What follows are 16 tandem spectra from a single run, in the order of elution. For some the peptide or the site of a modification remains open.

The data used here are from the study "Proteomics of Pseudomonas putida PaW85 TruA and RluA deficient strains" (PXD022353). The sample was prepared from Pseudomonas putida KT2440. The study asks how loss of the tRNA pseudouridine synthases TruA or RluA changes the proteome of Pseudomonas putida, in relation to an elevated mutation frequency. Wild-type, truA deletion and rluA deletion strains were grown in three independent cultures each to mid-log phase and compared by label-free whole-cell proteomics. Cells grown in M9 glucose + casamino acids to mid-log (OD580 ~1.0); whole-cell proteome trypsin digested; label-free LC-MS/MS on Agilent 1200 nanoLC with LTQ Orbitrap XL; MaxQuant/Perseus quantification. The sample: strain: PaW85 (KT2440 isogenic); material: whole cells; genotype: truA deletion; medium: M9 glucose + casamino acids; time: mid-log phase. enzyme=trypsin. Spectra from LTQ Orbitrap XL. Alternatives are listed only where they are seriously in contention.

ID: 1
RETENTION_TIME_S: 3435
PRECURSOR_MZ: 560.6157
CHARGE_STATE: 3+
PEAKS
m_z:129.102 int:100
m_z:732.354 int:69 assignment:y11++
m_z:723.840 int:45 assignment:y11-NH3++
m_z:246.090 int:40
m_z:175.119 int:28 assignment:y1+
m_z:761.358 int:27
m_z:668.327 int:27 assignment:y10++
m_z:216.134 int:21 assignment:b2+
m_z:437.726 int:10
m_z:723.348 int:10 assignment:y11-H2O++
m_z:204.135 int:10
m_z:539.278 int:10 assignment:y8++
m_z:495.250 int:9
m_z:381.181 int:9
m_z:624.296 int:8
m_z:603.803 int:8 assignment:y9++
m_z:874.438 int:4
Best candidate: SKQEEHFYEAVRR via the M+1 peak
Confidence: strong, 90%
Other possibilities: none
Formula: C73H111N23O23
Bond coverage: 5 of 12

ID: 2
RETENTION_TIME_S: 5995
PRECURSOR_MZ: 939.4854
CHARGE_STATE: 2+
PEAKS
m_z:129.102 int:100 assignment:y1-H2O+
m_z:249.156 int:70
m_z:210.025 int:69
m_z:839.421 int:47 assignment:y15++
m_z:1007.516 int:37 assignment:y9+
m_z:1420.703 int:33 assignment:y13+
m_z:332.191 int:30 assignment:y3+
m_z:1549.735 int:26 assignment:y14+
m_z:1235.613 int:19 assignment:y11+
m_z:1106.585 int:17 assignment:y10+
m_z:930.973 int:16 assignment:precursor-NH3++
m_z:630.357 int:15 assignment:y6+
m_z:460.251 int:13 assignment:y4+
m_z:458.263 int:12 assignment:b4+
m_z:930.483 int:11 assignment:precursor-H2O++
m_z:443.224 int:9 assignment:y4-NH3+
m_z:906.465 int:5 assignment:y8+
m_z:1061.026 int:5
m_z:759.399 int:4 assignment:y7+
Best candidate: SLKEGQQ[Deamidated]VTFEAVQGQK
Confidence: moderate, 80%
Other possibilities: SLKEGQ[Deamidated]QVTFEAVQGQK, very weak, 15%

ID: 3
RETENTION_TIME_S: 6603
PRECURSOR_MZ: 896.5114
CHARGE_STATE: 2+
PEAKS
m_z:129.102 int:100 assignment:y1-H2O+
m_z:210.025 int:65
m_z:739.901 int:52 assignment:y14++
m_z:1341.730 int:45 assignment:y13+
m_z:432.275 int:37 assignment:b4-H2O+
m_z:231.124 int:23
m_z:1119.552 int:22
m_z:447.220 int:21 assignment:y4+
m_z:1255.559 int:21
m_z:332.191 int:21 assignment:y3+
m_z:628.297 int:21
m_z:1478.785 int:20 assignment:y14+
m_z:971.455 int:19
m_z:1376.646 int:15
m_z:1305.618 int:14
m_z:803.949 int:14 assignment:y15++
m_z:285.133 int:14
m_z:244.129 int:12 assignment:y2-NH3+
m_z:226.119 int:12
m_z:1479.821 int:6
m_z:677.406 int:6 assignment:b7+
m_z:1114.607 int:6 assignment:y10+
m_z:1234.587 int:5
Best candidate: AIKHGAVLENVVLDANK via the M+1 peak
Confidence: strong, 90%
Other possibilities: none
Formula: C79H135N23O24
Bond coverage: 6 of 16

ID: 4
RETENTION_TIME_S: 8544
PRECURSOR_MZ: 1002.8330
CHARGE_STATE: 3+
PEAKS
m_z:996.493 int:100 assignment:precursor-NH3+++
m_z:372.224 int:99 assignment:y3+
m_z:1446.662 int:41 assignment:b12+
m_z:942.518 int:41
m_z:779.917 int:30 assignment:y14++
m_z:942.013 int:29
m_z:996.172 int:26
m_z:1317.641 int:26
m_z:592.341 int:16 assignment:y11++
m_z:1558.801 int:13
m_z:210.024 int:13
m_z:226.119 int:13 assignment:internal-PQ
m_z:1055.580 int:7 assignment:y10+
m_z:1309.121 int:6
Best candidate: QIDEWRGN[Deamidated]GELFPYDKGDGNVIKPQK via the M+2 peak
Confidence: weak, 55%
Other possibilities: something else, weak, 45%

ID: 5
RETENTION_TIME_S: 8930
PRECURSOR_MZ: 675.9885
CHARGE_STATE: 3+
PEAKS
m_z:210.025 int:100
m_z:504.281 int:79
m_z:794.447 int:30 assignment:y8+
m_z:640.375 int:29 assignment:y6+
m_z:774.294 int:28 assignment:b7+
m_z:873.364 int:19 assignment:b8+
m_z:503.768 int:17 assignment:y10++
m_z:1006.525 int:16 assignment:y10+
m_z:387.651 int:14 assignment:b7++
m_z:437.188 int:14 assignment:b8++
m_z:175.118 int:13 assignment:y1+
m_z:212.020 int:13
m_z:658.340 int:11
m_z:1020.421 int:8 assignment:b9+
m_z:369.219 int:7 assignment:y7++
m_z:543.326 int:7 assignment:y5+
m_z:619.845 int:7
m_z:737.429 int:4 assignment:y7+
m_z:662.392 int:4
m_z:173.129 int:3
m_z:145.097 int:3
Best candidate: C[Pyro-carbamidomethyl]DAHLGHVFPDGPPPTGLR
Confidence: very weak, 35%
Other possibilities: something else, moderate, 65%

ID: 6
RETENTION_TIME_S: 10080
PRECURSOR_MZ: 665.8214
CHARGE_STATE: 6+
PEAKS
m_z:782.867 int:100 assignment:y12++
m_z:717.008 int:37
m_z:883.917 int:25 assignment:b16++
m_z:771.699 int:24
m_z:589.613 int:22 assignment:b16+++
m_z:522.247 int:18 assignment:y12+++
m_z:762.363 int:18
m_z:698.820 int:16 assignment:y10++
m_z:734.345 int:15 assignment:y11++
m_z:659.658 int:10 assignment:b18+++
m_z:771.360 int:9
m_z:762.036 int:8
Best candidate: RGVRPDMVTDQTSAHDPLNGYLPAGWTWEQYRDR via the M+2 peak
Confidence: weak, 40%
Other possibilities: RGVRPDMVTDQTSAHDPLN[Deamidated]GYLPAGWTWEQYRDR via the M+1 peak, very weak, 20%; something else, weak, 40%

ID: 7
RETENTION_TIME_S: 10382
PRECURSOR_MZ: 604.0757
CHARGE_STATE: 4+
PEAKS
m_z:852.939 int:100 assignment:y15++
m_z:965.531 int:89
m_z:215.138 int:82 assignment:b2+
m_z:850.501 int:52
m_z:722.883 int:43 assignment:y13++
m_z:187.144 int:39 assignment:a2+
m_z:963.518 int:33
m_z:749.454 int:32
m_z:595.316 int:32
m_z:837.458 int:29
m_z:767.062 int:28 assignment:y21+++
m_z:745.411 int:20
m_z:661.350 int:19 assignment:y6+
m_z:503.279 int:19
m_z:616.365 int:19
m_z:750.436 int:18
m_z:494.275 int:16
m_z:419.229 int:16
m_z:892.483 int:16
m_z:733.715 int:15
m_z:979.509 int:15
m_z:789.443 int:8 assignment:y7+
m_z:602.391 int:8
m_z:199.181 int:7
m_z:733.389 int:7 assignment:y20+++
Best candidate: ITGISHVPYNDLEALKAQISDK via the M+1 peak
Confidence: strong, 90%
Other possibilities: none
Formula: C107H174N28O35
Bond coverage: 6 of 21

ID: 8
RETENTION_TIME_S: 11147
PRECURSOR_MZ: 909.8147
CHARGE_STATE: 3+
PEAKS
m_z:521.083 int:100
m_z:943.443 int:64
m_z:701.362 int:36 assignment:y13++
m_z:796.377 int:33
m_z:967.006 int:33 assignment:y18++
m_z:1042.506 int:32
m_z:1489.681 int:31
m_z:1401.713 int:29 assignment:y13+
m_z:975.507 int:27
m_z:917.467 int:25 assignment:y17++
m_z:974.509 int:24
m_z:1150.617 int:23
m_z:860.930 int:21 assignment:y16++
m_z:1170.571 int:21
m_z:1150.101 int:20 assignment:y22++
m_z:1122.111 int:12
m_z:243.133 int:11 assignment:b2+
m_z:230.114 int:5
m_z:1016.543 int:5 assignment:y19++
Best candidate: LEGQGPLVVLGFDPAQSAQYQRPGAK via the M+1 peak
Confidence: strong, 90%
Other possibilities: none
Formula: C122H192N34O37
Bond coverage: 7 of 25

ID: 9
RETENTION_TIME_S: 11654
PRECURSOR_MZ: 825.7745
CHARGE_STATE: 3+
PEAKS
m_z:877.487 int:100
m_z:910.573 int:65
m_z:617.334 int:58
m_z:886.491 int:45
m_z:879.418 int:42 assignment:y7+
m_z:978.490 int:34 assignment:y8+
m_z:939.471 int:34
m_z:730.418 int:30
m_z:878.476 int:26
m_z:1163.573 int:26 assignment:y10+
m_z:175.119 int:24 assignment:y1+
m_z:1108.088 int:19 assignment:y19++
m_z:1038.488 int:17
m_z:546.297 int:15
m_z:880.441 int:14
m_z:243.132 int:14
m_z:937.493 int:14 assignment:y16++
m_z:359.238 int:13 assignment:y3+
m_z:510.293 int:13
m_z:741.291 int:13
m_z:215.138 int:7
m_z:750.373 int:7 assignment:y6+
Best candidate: MKDLLNLLKNQGQVEEFDAIR via the M+1 peak
Confidence: strong, 90%
Other possibilities: none
Formula: C108H180N30O34S
Bond coverage: 8 of 20

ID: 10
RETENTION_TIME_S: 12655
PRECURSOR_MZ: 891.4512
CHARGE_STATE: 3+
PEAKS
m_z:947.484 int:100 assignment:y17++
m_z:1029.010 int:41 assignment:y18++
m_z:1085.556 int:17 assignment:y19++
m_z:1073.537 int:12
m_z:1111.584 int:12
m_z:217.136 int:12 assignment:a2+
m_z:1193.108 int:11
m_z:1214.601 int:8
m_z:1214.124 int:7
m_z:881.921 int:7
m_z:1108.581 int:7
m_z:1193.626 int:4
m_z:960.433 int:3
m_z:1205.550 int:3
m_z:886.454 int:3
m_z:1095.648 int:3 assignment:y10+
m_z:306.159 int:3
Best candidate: LMEQLYPGDEERDPNVIEVLVGR via the M+1 peak
Confidence: weak, 60%
Other possibilities: something else, weak, 40%

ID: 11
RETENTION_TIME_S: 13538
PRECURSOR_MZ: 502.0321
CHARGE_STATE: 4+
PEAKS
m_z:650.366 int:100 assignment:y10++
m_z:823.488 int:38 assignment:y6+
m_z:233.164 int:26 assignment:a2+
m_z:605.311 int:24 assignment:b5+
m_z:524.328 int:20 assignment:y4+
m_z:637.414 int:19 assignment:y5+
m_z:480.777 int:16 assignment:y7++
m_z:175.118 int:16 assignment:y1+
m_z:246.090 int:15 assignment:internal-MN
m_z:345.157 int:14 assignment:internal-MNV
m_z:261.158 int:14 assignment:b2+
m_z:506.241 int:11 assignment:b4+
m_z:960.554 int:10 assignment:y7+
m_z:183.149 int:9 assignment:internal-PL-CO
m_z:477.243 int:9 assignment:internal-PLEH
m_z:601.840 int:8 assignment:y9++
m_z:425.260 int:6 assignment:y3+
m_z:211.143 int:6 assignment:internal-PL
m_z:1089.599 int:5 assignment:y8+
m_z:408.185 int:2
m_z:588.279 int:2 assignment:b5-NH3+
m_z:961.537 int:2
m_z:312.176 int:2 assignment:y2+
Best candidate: FIMNVVPLEHWIVLHR via the M+2 peak
Confidence: very strong, 99%
Other possibilities: none
Formula: C96H147N25O20S
Bond coverage: 13 of 15

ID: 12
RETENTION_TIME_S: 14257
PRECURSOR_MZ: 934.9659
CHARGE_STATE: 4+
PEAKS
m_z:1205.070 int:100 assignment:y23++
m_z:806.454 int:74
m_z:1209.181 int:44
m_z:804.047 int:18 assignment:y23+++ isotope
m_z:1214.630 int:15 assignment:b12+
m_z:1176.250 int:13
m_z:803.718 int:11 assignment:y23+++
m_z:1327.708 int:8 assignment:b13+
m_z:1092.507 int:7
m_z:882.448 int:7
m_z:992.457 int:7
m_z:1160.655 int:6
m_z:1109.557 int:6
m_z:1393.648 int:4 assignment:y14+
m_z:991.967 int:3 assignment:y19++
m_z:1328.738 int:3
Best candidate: AAKPFVALNC[Carbamidomethyl]AAIPESLFEAELFGHESGAFTGAQGK via the M+1 peak
Confidence: weak, 60%
Other possibilities: something else, weak, 40%

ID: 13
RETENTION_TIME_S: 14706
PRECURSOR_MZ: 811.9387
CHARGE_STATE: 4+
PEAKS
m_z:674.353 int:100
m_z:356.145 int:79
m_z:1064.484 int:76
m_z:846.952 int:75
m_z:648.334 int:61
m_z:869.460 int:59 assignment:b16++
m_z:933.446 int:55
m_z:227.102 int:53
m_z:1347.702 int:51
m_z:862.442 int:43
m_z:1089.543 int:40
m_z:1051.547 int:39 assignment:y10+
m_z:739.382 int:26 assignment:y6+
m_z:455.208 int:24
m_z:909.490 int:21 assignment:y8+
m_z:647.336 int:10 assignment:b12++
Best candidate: RVENRLPGADANPYLAIAASLAAGLHGIEQR via the M+1 peak
Confidence: weak, 60%
Other possibilities: something else, weak, 40%

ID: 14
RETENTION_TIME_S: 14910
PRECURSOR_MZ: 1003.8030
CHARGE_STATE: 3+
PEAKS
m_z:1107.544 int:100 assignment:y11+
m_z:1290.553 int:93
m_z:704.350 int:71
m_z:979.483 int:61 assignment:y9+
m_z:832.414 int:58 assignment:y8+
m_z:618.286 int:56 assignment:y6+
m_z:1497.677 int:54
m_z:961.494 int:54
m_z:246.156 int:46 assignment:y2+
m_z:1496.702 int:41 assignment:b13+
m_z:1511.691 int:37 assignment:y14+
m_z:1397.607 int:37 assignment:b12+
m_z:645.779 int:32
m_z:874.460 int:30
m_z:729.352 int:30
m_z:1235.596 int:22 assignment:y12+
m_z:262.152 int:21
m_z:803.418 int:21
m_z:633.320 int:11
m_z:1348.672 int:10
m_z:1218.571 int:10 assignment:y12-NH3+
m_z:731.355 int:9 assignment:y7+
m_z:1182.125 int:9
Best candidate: FSVFRADENMEAVFEQGAFTIAADDAR via the M+2 peak
Confidence: strong, 90%
Other possibilities: none
Formula: C132H195N35O44S
Bond coverage: 9 of 26

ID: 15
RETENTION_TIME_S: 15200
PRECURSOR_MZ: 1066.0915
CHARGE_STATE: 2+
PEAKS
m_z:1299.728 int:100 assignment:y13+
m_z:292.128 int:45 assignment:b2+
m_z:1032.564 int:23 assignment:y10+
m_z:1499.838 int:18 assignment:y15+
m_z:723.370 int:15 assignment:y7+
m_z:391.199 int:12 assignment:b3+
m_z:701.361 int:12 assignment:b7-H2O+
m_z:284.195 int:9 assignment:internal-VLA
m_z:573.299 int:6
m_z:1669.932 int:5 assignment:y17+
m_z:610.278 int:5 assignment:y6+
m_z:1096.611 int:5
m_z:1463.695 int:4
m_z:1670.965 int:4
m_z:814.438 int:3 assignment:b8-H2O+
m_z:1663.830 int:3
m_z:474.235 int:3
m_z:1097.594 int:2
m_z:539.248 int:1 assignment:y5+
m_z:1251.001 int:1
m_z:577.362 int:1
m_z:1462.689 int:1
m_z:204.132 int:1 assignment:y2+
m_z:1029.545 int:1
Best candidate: YQVAGLSLPGLPIVLAGYN[Deamidated]GK
Confidence: strong, 95%
Other possibilities: none
Formula: C100H159N23O28
Bond coverage: 10 of 20

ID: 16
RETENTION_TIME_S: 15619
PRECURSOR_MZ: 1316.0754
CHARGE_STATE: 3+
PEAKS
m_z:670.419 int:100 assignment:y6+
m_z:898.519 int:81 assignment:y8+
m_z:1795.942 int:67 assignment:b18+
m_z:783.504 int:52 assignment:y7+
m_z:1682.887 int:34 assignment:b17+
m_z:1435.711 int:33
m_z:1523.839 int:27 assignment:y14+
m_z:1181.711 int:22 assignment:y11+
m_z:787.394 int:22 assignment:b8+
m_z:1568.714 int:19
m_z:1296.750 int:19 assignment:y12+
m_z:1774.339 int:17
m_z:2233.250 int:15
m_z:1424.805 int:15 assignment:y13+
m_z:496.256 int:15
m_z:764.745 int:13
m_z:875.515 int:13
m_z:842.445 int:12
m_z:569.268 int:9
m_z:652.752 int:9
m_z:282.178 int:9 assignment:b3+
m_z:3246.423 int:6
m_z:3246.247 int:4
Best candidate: LAPFGATEPGISSVELLLPLAMTLVQDGLLDLPTLLAR via the M+1 peak
Confidence: weak, 55%
Other possibilities: something else, weak, 45%